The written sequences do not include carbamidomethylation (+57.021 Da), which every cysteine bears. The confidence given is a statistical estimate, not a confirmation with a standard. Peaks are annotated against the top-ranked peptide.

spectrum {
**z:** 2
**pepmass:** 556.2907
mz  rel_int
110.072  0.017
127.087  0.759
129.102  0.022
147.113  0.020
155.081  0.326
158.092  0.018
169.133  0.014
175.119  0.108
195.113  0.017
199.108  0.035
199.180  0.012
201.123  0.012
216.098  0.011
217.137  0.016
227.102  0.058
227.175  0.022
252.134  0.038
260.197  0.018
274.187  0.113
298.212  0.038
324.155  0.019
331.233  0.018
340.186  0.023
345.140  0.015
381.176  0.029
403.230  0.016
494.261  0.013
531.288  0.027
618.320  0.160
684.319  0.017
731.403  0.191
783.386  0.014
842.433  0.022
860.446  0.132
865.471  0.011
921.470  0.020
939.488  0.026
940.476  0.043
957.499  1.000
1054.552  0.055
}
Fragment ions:
175.119,y1 +R
274.187,y2 +V
403.230,y3 +E
531.288,y4 +Q
618.320,y5 +S
731.403,y6 +L
860.446,y7 +E
957.499,y8 +P
1054.552,y9 +P
155.081,b2 +GP
252.134,b3 +P
381.176,b4 +E
494.261,b5 +L
158.092,y1-NH3
842.433,y7-H2O
939.488,y8-H2O
940.476,y8-NH3
127.087,a2
195.113,internal PP
199.108,internal PE-CO
201.123,internal LS
216.098,internal SQ
227.102,internal PE
324.155,internal PPE
340.186,internal PEL
345.140,internal SQE
684.319,internal PELSQE
Top candidate: GPPELSQEVR
Probability correct: 0.99
Modified residues: none
Precursor mass error: -0.1 ppm
Cleavages seen: 9 of 9
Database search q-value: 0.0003
Neutral mass: 1110.567 Da

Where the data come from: Species in the dataset: Spodoptera frugiperda and Trichoplusia ni. Conditions of this sample: strain: Sf21; material: cells; extract: tryptic peptides, high pH reversed-phase prefractionated; method: MaxQuant Andromeda peak list, HCD FTMS. The sample was digested using trypsin. Peaks come from MaxQuant's processed lists, in which most multiply charged fragments are given as 1+.